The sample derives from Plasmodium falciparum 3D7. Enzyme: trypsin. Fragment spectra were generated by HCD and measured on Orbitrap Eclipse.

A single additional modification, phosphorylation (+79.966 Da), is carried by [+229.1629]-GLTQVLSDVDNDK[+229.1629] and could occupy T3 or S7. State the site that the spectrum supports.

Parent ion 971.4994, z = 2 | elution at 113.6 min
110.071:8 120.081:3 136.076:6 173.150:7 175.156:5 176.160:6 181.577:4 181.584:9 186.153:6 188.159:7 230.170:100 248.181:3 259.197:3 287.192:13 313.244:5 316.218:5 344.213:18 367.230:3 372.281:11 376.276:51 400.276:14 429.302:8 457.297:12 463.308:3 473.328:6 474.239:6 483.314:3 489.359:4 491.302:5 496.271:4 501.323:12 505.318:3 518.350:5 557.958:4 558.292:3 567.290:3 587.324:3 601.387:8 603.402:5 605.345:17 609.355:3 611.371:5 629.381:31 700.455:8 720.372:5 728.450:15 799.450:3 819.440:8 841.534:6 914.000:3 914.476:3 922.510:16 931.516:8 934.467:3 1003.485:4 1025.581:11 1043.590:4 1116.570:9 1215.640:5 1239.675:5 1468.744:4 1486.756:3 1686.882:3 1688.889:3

The evidence from b3 at 501.323, b4 at 629.381 and b5 at 728.450 fits S7 and not T3. The modification is assigned to S7: [+229.1629]-GLTQVLS[+79.9663]DVDNDK[+229.1629].

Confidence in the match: firm, 99%
Labelled peaks: [(230.170, "intact tag"), (259.197, "a1"), (287.192, "b1"), (372.281, "a2"), (376.276, "y1"), (400.276, "b2"), (473.328, "a3"), (483.314, "b3-H2O"), (491.302, "y2"), (501.323, "b3"), (601.387, "a4"), (605.345, "y3"), (611.371, "b4-H2O"), (629.381, "b4"), (700.455, "a5"), (720.372, "y4"), (728.450, "b5"), (819.440, "y5"), (841.534, "b6"), (922.510, "precursor-H3PO4²⁺"), (934.467, "y6"), (1003.485, "y7-H3PO4"), (1025.581, "b8-H3PO4"), (1116.570, "y8-H3PO4"), (1215.640, "y9-H3PO4"), (1239.675, "b10-H3PO4"), (1468.744, "b12-H3PO4")]